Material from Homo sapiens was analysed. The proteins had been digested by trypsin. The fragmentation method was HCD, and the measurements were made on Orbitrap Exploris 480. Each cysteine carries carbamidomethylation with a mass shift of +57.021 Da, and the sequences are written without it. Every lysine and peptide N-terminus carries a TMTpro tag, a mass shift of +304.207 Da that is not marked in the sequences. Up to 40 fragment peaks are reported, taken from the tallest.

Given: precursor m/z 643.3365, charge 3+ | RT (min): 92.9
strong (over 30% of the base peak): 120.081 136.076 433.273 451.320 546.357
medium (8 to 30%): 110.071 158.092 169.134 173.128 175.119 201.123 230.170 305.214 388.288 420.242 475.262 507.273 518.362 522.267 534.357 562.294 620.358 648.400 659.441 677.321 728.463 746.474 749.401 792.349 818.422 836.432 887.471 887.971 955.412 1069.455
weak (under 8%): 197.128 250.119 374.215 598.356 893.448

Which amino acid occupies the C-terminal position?
It is arginine (R).

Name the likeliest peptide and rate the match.
QILSLNYDDSTAAGR
Assignment confidence: good

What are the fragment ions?
imm(Y) at 136.076, y1-NH3 at 158.092, internal LS-CO at 173.128, y1 at 175.119, internal LS at 201.123, intact tag at 305.214, y4 at 374.215, b1 at 433.273, y5 at 475.262, a2 at 518.362, b2 at 546.357, y6 at 562.294, b3 at 659.441, y7 at 677.321, b4-H2O at 728.463, b4 at 746.474, y8 at 792.349, y9 at 955.412, y10 at 1069.455

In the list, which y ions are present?
y1, y4, y5, y6, y7, y8, y9 and y10.

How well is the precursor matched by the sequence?
Computed m/z 643.3397, giving -4.9 ppm error.

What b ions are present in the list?
b1, b2, b3 and b4.

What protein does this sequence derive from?
WASH complex subunit 5 (WASHC5, Q12768), residues 482 to 496.